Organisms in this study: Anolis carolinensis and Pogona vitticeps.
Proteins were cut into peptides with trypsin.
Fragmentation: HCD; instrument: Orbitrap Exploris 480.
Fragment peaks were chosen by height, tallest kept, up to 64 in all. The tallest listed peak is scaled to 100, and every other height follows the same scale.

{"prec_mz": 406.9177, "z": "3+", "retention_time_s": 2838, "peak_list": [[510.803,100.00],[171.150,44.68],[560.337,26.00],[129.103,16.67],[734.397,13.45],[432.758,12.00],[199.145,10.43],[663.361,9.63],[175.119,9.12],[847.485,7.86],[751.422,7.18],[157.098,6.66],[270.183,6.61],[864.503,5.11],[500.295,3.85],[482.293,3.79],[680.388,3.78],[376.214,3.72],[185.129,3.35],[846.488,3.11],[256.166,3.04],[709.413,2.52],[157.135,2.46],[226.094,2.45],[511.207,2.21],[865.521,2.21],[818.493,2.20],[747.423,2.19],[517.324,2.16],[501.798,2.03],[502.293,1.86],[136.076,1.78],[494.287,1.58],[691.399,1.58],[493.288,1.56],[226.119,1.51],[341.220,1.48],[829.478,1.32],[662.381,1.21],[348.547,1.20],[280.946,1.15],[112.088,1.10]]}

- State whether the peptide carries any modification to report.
  No, none.

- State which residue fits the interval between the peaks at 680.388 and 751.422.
  The match is alanine (A): gap 71.034, residue mass 71.037.

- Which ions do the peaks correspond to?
  175.12	y1 +R
517.32	y4 +SRV
680.39	y5 +Y
751.42	y6 +A
376.21	y6^2
864.50	y7 +L
432.76	y7^2
482.29	y8^2 +V
510.80	y9^2 +G
560.34	y10^2 +V
199.15	b2 +VV
256.17	b3 +G
500.30	y4-NH3
662.38	y5-H2O
663.36	y5-NH3
734.40	y6-NH3
847.49	y7-NH3
501.80	y9-H2O^2
502.29	y9-NH3^2
171.15	a2
129.10	internal VG-CO
157.10	internal VG
157.14	internal LA-CO
185.13	internal LA
270.18	internal GVL
341.22	internal GVLA
112.09	imm(R-NH3)
136.08	imm(Y)

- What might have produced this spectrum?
  VVGVLAYSRVR (high, 99%)

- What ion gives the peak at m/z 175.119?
  m/z 175.119 is assigned as y1, that is, the last residue (R), charge 1+.

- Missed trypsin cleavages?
  1 (after R9).